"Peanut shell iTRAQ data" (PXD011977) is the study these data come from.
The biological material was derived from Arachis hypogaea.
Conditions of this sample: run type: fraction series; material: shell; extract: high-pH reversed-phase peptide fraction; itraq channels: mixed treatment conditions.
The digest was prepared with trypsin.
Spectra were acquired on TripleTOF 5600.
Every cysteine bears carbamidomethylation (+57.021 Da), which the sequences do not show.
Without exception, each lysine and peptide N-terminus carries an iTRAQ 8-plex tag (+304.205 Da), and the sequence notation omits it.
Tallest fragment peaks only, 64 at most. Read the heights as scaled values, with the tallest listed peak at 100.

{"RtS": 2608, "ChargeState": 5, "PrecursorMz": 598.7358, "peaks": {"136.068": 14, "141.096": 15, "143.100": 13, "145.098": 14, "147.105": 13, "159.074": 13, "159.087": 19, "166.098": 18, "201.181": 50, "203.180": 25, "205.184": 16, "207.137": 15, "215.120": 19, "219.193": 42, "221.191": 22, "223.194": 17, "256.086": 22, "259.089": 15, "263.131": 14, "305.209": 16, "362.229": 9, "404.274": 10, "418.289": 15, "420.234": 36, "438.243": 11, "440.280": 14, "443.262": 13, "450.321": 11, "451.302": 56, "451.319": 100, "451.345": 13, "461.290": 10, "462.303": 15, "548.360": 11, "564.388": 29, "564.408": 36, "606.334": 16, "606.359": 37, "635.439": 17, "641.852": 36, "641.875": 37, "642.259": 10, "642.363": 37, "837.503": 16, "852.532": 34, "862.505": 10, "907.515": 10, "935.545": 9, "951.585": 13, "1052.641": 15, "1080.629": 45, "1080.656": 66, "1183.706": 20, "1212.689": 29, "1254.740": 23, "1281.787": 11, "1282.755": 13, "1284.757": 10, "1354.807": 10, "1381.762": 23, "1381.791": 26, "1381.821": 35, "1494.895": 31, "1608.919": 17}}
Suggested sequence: DKVEMAVLNSAGSELDSAIK
Confidence: 99%
Modified residues: only the fixed ones
Elemental formula: C108[13C]21H221N32[15N]3O42S
Calculated monoisotopic mass: 2988.6570 Da
Mass error: -4.8 ppm
Cleavages seen: 12 of 19
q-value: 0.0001
Measured neutral mass: 2988.643 Da
Order taken from the database: V3-E4, S10-L15, D16-S17
Explained peaks: y1 = 451.319, y2 = 564.408, y3 = 635.439, y5 = 837.503, y11 = 1381.762, b1 = 420.234, b2 = 852.532, b4 = 1080.656, b5^2+ = 606.359, b6^2+ = 641.875, b7 = 1381.791, b8 = 1494.895, b9 = 1608.919